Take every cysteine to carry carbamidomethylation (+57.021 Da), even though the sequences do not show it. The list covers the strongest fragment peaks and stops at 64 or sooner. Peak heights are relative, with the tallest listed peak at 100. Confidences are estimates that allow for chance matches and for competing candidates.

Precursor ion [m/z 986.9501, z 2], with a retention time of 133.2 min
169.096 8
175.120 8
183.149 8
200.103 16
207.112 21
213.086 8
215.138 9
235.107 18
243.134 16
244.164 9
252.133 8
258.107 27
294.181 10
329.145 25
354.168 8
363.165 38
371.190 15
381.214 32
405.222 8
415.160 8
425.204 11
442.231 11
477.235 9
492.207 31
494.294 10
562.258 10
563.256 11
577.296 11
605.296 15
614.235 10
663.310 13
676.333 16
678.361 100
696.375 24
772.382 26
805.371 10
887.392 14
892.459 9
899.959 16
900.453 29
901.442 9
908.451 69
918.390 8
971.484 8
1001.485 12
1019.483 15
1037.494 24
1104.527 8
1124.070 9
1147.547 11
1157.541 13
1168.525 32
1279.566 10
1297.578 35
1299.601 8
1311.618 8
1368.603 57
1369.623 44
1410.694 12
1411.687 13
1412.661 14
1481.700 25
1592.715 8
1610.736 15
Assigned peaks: y2 +FK 294.181; y3 +S 381.214; y4 +I 494.294; y5 +W[+15.9949] 696.375; y7 +PD 908.451; y8 +E 1037.494; y9 +M 1168.525; y10 +E 1297.578; y11 +A 1368.603; y12 +L 1481.700; y13 +E 1610.736; b2 +YA 235.107; b3 +Q 363.165; b4 +E 492.207; b5 +L 605.296; b6 +A 676.333; b7 +E 805.371; y5-H2O 678.361; y8-H2O 1019.483; y10-H2O 1279.566; b8-H2O 918.390; a2 207.112; a5 577.296; internal AQ 200.103; internal PD 213.086; internal EL-CO 215.138; internal EL 243.134; internal QE 258.107; internal AQE 329.145; internal QEL 371.190; internal PDW[+15.9949] 415.160; internal AQEL 442.231
ID: YAQELAEMEPDW[+15.9949]ISFK
ID confidence: 0.99
Alternative assignments: none
Modified residues: oxidation on W12
Elemental formula: C90H129N19O29S
Theoretical neutral mass: 1971.8924 Da
Precursor error: -3.4 ppm
Observed mass: 1971.886 Da
Order not fixed by the main ion series: Y1-A2, P10-D11, F15-K16

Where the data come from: organism=Aquifex aeolicus. Sample conditions: strain: VF5; material: cells; medium: SME mineral medium with thiosulfate under H2/CO2; time: late exponential phase; extract: total protein extract (5% SDS), S-Trap digestion. Digestion of the proteins employed trypsin. MS/MS on Q Exactive, fragmentation by HCD.